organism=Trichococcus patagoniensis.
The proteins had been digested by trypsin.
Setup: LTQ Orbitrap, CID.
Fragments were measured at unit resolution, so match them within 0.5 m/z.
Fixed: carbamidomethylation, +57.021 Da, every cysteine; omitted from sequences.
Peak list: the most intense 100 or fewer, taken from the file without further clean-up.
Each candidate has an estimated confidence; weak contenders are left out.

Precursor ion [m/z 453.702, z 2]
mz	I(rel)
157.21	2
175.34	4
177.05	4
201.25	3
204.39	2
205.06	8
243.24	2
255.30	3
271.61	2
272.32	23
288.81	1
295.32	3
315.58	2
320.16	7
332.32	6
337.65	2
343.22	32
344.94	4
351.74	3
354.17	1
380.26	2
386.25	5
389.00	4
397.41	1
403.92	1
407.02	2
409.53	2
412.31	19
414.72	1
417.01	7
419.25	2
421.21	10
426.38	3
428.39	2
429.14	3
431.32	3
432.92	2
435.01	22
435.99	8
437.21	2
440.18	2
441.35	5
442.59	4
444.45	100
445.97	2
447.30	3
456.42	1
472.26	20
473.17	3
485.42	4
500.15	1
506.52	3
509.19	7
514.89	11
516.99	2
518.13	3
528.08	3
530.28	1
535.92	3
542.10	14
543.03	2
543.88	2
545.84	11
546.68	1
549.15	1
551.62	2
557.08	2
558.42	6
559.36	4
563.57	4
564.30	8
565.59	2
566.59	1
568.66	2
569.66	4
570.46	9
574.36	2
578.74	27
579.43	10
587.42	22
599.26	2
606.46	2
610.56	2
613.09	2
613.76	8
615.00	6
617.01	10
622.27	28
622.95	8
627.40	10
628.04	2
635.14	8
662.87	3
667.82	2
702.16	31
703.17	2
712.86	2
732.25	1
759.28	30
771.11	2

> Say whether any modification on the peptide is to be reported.
No modification to report.

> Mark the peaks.
y(2) 272.32, y(3) 343.22, y(4) 472.26, y(5) 587.42, y(6) 702.16, y(7) 759.28, b(2) 205.06, b(3) 320.16, b(4) 435.01, b(5) 564.30, b(6) 635.14, a(2) 177.05, parent-18^2+ 444.45, b(4) M+1 435.99, y(4) M+1 473.17, y(6) M+1 703.17

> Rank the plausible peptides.
FGDDEAPR
Chance of being right: 0.99
Alternatives: none in contention

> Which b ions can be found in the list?
b2, b3, b4, b5 and b6.

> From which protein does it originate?
GTPase Obg (obg, A0A2T5IKC8), residues 306 to 313.